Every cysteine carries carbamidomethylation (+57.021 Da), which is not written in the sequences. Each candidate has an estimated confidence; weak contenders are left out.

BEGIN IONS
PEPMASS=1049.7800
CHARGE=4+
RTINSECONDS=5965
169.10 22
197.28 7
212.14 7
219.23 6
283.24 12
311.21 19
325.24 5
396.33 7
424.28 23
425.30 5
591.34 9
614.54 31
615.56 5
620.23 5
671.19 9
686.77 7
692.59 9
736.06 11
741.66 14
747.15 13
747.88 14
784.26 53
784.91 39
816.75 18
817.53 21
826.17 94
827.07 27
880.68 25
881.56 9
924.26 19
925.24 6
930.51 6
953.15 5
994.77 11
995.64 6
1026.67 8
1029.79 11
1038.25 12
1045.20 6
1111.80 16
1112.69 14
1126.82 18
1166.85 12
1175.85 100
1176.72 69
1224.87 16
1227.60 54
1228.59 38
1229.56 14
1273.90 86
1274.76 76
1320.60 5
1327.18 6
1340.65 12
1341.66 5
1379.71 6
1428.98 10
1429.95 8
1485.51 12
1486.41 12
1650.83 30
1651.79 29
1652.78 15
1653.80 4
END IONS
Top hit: SPNGGLFRQS[+79.9663]PVKTPIPMSFQPVPGGVLPEALDTSHGTSI, 0.55; else S[+79.9663]PNGGLFRQSPVKTPIPMSFQPVPGGVLPEALDTSHGTSI, 0.20; else SPNGGLFRQSPVKT[+79.9663]PIPMSFQPVPGGVLPEALDTSHGTSI, 0.05
The fragments leave the site open.
Ion assignments for the leading candidate: y2 219.23, b5-NH3 396.33, y12(2+) 614.54, y13(2+) 671.19, b20(3+) 741.66, b21(3+) 784.26, b22(3+) or b23-H3PO4(3+) 816.75, y8 817.53, y17(2+) 826.17, b16(2+) 880.68, y19(2+) 924.26, y9 930.51, b27(3+) 953.15, b18(2+) 994.77, b10-H3PO4 1026.67, b19(2+) 1038.25, b20(2+) 1111.80, b21-H3PO4(2+) 1126.82, b21-H2O(2+) or b34-H3PO4(3+) 1166.85, b21(2+) 1175.85, b23-H3PO4(2+) 1224.87, y12 1227.60, y12+i 1228.59, b23(2+) 1273.90, b12 1320.60, y13 1340.65, y13+i 1341.66, b27-H3PO4(2+) 1379.71, b27(2+) 1428.98, b28(2+) 1485.51, y17 1650.83, y17+i 1651.79

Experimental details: Sample from Mus musculus. Sample conditions: strain: Swiss; material: brain synaptic membrane fraction; time: postnatal day 15; extract: immunoprecipitation, on-bead tryptic digest. Digestion protease: trypsin. The instrument in this experiment was Orbitrap Fusion Lumos; ions were fragmented by HCD. The fragment scans are low resolution (about ±0.5 m/z).